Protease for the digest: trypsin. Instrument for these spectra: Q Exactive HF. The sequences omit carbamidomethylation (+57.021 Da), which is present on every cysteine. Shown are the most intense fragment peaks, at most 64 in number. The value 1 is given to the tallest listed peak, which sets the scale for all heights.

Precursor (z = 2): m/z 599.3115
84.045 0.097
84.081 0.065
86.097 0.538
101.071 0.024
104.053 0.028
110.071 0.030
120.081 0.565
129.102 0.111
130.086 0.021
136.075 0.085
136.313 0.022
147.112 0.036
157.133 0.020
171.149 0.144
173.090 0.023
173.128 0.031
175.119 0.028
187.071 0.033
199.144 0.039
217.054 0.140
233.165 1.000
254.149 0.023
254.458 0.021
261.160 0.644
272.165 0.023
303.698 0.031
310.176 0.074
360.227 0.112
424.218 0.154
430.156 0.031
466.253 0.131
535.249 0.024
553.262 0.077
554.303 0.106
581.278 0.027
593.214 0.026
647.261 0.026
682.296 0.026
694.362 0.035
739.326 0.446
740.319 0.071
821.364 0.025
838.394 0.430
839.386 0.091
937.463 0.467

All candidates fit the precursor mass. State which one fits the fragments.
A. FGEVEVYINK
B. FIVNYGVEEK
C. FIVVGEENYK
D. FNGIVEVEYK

Candidate C: FIVVGEENYK. For the b and y ions, the match counts are 3 for A, 6 for B, 9 for C and 2 for D.

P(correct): 0.99
Fragment matches: {"84.045": "immonium E-H2O", "84.081": "immonium K-NH3", "86.097": "immonium L/I", "120.081": "immonium F", "129.102": "y1-H2O", "130.086": "y1-NH3", "136.075": "immonium Y", "147.112": "y1", "171.149": "internal VV-CO", "187.071": "internal GE", "199.144": "internal VV", "233.165": "a2", "261.160": "b2", "310.176": "y2", "360.227": "b3", "424.218": "y3", "430.156": "internal GEEN", "535.249": "y4-H2O", "553.262": "y4", "739.326": "y6", "821.364": "y7-NH3", "838.394": "y7", "937.463": "y8"}